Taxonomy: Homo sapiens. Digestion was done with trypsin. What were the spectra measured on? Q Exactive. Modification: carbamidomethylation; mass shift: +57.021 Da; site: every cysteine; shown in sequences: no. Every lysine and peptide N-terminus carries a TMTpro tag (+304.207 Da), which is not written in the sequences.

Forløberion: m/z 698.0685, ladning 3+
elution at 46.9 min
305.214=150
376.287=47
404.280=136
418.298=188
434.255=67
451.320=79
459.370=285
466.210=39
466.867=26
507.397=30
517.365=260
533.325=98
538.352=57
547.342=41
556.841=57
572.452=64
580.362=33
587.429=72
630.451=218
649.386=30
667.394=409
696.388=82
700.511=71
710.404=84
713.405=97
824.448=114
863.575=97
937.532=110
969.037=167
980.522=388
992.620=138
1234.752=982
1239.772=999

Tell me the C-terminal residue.
The residue is lysine (K).

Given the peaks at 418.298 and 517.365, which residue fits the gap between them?
Gap: 99.067 | Match: valine (V) | Residue mass: 99.068

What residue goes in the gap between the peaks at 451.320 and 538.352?
The step is 87.032; serine (S) has residue mass 87.032 and matches it.

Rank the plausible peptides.
LVIPNRDPTDESK (very strong)

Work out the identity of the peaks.
y1 = 451.320 | y2 = 538.352 | y3 = 667.394 | y6 = 980.522 | b1 = 418.298 | b2 = 517.365 | b3 = 630.451 | b7(2+) = 556.841 | b10(2+) = 713.405 | y3-H2O = 649.386 | whole tag = 305.214